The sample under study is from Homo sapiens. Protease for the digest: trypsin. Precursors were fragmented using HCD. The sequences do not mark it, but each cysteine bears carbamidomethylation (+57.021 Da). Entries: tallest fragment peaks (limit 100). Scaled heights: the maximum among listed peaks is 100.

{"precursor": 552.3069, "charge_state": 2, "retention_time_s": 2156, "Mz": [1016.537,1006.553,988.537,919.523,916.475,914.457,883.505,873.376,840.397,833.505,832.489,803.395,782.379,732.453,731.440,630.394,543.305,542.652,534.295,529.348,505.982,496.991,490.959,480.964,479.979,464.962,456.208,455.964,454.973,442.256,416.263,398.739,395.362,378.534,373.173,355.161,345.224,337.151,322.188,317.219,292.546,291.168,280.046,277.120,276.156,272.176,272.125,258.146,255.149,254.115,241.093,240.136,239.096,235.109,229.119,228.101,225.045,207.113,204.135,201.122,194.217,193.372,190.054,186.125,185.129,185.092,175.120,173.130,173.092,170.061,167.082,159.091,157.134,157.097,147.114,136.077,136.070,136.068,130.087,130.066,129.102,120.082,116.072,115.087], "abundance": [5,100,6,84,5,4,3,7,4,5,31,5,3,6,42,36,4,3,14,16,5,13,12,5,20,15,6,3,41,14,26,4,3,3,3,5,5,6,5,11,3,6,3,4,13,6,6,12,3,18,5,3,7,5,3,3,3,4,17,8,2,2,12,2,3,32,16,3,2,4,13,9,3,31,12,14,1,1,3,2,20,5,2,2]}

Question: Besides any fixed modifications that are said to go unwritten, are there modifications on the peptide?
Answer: No, there is none to report.

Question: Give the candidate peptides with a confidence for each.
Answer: PSSTTTIAGLR
Estimated confidence: confident, 99%

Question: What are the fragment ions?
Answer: a2 157.097; IA-28 internal 157.134; b2-18 167.082; y1 175.120; b2 185.092; IA internal 185.129; b3-18 254.115; b3 272.125; y3 345.224; b4-18 355.161; b4 373.173; y4 416.263; b5-18 456.208; y5 529.348; parent-18^2 543.305; y6 630.394; y7 731.440; y8 832.489; y9 919.523; y10-18 988.537; y10 1006.553

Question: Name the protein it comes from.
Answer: Paired immunoglobulin-like type 2 receptor beta (PILRB, Q9UKJ0), residues 161 to 171.

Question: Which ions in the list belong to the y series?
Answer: y1, y3, y4, y5, y6, y7, y8, y9 and y10.